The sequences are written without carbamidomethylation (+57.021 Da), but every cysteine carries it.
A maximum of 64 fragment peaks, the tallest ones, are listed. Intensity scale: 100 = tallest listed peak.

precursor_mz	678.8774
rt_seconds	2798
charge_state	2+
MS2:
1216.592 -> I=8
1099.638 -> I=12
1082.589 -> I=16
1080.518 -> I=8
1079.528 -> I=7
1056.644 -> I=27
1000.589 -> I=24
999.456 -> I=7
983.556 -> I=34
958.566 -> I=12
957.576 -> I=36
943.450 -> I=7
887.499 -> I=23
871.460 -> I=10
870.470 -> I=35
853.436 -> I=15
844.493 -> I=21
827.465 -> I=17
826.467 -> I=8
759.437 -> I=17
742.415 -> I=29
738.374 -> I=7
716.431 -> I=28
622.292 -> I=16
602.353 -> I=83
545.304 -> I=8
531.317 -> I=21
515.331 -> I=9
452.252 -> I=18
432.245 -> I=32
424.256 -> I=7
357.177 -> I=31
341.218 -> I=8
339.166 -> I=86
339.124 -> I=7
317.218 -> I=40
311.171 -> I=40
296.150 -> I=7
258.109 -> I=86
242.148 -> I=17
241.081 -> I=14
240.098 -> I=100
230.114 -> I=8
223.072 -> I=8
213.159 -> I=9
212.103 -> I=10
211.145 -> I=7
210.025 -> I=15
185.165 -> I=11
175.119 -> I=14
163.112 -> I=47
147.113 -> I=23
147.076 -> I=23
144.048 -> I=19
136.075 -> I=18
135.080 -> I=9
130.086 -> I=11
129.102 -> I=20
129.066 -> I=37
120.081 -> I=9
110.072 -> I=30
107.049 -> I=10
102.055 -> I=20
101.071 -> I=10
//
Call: EQVLQR(+0.98)AVDGLK [probable, 90%]
Modifications: citrullination on R6
Molecular formula: C58H101N17O20
Theoretical neutral mass: 1355.7409 Da
Mass error: -0.5 ppm
Backbone bonds with an ion: 9 of 11
Stretches of unproven order: E1-Q2, G10-L11
Peak assignments:
240.098  b2-H2O
339.166  b3-H2O
258.109  b2
602.353  y6
317.218  y3
870.470  y8-NH3
983.556  y9-NH3
432.245  y4
357.177  b3
742.415  y7-NH3
1000.589  y9
147.113  y1
887.499  y8
531.317  y5
129.102  y1-H2O
102.055  a1
452.252  b4-H2O
759.437  y7
242.148  internal LQ
241.081  b2-NH3
1099.638  y10
185.165  internal VL-CO
130.086  y1-NH3
101.071  imm Q
213.159  internal VL
230.114  a2
341.218  internal QVL
738.374  b6-NH3

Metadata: Proteolysis was carried out with trypsin. Instrument and fragmentation method: Q Exactive, HCD.